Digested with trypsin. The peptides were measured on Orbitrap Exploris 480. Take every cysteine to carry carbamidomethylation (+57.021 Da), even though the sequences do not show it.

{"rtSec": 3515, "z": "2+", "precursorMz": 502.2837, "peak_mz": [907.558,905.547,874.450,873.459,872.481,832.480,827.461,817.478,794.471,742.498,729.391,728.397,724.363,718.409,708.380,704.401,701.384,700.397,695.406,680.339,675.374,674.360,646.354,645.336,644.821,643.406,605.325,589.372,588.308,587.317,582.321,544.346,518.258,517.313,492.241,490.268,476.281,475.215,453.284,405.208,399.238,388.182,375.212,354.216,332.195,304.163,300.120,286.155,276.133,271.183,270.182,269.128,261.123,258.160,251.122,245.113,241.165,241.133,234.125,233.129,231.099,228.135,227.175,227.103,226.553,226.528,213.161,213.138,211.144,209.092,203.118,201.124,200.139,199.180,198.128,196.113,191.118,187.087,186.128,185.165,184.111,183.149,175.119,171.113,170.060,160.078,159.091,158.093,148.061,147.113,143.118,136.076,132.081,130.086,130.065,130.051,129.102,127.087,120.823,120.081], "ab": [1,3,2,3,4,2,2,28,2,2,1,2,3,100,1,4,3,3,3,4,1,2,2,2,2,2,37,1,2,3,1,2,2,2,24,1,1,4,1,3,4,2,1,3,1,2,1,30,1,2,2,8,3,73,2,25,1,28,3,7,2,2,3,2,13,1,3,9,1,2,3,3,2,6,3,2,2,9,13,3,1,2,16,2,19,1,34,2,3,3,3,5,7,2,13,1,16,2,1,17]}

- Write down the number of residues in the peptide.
  Length: 8 residues.

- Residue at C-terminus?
  It is arginine (R).

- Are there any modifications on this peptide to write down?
  Negative.

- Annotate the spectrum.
  y1-NH3 (158.093), imm(W) (159.091), y1 (175.119), VI-CO internal (185.165), II-CO internal (199.180), IS internal (201.124), VI internal (213.161), II internal (227.175), TE internal (231.099), a2 (258.160), b2 (286.155), y2 (304.163), y3-NH3 (388.182), b3 (399.238), y3 (405.208), y4-NH3 (475.215), y4 (492.241), y5-H2O (587.317), y5 (605.325), b6 (700.397), y6-NH3 (701.384), y6 (718.409), y7 (817.478)

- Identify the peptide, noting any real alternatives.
  WVIISTER
Probability: 99%
Competing matches: none